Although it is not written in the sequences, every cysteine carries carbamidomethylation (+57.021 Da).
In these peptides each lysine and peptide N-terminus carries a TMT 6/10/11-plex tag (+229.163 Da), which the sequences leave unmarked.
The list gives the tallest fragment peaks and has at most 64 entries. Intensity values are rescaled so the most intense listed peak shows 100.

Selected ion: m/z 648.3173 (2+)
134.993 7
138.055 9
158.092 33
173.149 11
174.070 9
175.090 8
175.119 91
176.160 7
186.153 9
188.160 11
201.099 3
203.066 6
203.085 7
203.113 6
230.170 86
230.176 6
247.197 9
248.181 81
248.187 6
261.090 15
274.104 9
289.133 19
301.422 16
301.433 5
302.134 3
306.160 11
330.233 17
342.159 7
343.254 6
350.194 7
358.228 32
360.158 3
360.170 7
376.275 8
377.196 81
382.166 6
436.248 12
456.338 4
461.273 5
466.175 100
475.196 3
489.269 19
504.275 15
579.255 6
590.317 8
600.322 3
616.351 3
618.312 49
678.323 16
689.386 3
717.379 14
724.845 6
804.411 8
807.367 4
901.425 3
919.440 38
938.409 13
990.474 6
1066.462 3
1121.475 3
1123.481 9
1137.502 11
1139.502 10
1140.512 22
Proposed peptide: QMEVSDAMR (high, 99%)
Modified residues: only the fixed ones | Theoretical neutral mass: 1294.6212 Da | Intensity explained: 59% | Taxon: Mus musculus | Residues whose order the peaks leave open: none
Fragment annotation:
175.119  y1
306.160  y2
377.196  y3
579.255  y5
678.323  y6
807.367  y7
938.409  y8
358.228  b1
489.269  b2
618.312  b3
717.379  b4
804.411  b5
919.440  b6
990.474  b7
158.092  y1-NH3
289.133  y2-NH3
360.170  y3-NH3
475.196  y4-NH3
901.425  b6-H2O
330.233  a1
461.273  a2
590.317  a3
689.386  a4
175.090  int. AM-CO
203.066  int. SD
203.085  int. AM
261.090  int. ME
274.104  int. SDA
302.134  int. VSD
360.158  int. MEV
230.170  cleaved tag

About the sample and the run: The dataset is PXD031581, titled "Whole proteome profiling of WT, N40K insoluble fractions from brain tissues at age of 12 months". The sample was taken from Mus musculus. Sample conditions: run type: fraction series; material: hippocampus; time: 12 months of age; extract: RIPA-insoluble fraction (8 M urea, 2% SDS); tmt mix: wild type and N40K transgenic; fraction: 28. Protein cleavage by trypsin. Tandem mass spectra were obtained on Q Exactive HF by means of HCD fragmentation.